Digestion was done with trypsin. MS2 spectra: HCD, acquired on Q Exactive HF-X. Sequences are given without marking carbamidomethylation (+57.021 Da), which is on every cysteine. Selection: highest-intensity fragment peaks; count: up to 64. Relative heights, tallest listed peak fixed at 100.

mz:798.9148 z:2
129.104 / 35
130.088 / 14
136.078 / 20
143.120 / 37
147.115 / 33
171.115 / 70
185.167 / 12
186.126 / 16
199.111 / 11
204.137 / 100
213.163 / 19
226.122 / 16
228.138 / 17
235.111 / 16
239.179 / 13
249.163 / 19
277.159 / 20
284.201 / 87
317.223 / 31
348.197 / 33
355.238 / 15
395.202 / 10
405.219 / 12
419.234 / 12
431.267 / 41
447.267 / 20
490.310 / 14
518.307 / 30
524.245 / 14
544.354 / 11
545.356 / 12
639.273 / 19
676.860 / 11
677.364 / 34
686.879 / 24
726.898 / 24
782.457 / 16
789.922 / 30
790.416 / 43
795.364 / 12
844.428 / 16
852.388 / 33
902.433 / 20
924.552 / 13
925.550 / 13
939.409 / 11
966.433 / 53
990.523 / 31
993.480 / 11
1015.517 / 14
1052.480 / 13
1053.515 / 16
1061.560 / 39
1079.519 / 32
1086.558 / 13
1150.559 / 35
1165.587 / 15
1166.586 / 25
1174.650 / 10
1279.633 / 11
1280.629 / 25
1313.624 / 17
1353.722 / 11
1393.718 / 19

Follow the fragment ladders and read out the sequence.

Charge 2+ and m/z 798.9148 put the neutral mass of the precursor at 1595.815 Da.

y series, C-terminal residue first, counted from water plus a proton (19.018):
y1 147.115: +128.097 = K
y3 395.202: +248.087 = a gap consistent with M(+15.99) + T
y4 524.245: +129.043 = E
y5 639.273: +115.028 = D
y ion 795.364: +156.091 = a gap consistent with R, or G + V
y ion 852.388: +57.024 = G
y ion 966.433: +114.045 = N
y ion 1079.519: +113.086 = L/I
y ion 1150.559: +71.040 = A
y ion 1313.624: +163.065 = Y
Gap from the last y ion to MH+: 283.20 = a gap, left open

Start at 1.007 (a proton) and follow the b series from the N-terminus:
b2 171.115: +170.108 = a gap consistent with A + V, or G + L/I
b3 284.201: +113.086 = L/I
b4 447.267: +163.066 = Y
b5 518.307: +71.040 = A

From these steps alone: {170.108}LYALNG{156.091}DE{248.087}K. Each L may be isoleucine.

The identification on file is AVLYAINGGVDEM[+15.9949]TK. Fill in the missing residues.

- AV: calculated 170.106, observed 170.108
- GV: calculated 156.090, observed 156.091
- M[+15.9949]T: calculated 248.083, observed 248.087
Calculated mass 1595.787 Da; observed 1595.815 Da.

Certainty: near certain, 99%
Labelled peaks: 284.201: b3 | 171.115: b2 | 966.433: y9 | 143.120: a2 | 129.104: y1-H2O | 1150.559: y11 | 852.388: y8 | 147.115: y1 | 348.197: internal-LYA | 1079.519: y10 | 518.307: b5 | 447.267: b4 | 902.433: y9-CH4SO | 136.078: imm(Y) | 639.273: y5 | 1313.624: y12 | 130.088: y1-NH3 | 524.245: y4 | 1015.517: y10-CH4SO | 490.310: a5 | 1086.558: y11-CH4SO | 795.364: y7 | 395.202: y3